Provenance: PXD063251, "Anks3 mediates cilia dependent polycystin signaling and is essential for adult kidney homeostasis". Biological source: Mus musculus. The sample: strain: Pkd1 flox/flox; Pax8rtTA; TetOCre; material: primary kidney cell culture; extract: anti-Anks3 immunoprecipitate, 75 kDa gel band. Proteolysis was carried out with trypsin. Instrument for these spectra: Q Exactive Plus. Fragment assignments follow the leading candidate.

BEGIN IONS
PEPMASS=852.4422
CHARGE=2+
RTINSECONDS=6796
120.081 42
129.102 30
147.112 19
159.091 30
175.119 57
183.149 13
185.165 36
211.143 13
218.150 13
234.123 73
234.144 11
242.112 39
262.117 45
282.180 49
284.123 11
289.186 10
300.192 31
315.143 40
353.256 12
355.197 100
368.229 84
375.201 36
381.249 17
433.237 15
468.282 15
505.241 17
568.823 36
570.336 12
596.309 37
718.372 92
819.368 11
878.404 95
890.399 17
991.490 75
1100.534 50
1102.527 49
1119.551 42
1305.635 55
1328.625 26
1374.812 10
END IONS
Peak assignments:
147.112	y1 +K
234.144	y2 +S
433.237	y5 +AGA
718.372	y8 +PST
878.404	y9 +C[+57.0215]
991.490	y10 +L
1119.551	y11 +Q
1305.635	y12 +W
300.192	b3 +LVS
129.102	y1-18
1102.527	y11-17
282.180	b3-18
381.249	b4-18
185.165	a2
315.143	WQ internal
159.091	imm W
Proposed sequence: LVSVWQLC[+57.0215]PSTAGASK
Posterior probability: 99%
Chemical formula: C75H122N20O23S
Intensity explained: 47%
From protein: WD repeat and coiled-coil-containing protein (Wdcp, Q6NV72)
Residues: 84-99
Measured neutral mass: 1702.870 Da
Order not fixed by the main ion series: L1-S3, P9-T11, A12-A14